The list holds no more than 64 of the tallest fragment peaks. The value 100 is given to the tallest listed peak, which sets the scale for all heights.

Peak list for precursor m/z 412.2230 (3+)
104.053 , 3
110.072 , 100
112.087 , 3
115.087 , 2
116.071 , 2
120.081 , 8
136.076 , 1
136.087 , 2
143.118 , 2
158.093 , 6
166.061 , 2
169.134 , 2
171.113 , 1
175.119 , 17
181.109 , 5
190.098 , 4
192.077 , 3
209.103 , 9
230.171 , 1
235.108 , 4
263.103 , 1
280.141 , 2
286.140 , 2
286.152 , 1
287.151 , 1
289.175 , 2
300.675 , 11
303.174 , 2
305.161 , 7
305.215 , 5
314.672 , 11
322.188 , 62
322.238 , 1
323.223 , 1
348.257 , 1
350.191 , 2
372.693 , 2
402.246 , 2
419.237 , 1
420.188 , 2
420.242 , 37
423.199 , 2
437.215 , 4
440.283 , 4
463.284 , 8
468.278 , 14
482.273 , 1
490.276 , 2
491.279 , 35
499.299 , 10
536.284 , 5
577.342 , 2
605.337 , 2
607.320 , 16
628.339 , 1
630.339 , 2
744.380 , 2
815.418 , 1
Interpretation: [TMTpro]-DAHAVDFR (prob. 99%)
Elemental formula: C48[13C]7H84N14[15N]2O16
Monoisotopic mass: 1233.6427 Da
Share of listed intensity explained: 82%
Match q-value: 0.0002
From protein: RNA-binding protein 6 (RBM6, P78332)
Organism: Homo sapiens
Precursor neutral mass: 1233.647 Da
Labelled peaks: 175.119 [y1], 322.188 [y2], 437.215 [y3], 536.284 [y4], 607.320 [y5], 744.380 [y6], 372.693 [y6++], 815.418 [y7], 420.242 [b1], 491.279 [b2], 628.339 [b3], 314.672 [b3++], 350.191 [b4++], 158.093 [y1-NH3], 305.161 [y2-NH3], 420.188 [y3-NH3], 463.284 [a2], 143.118 [int AV-CO], 171.113 [int AV], 181.109 [int AH-CO], 209.103 [int AH], 235.108 [int DF-CO], 263.103 [int DF], 280.141 [int AHA], 286.140 [int AVD], 423.199 [int HAVD], 110.072 [immonium H], 112.087 [immonium R-NH3], 120.081 [immonium F], 305.215 [intact tag]

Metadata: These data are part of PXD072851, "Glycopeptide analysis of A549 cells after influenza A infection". Experimental condition: organism: Homo sapiens; influenza A virus; strain: A549; material: cells; fraction: F13. Proteolytic enzyme: trypsin. Frag. method: HCD.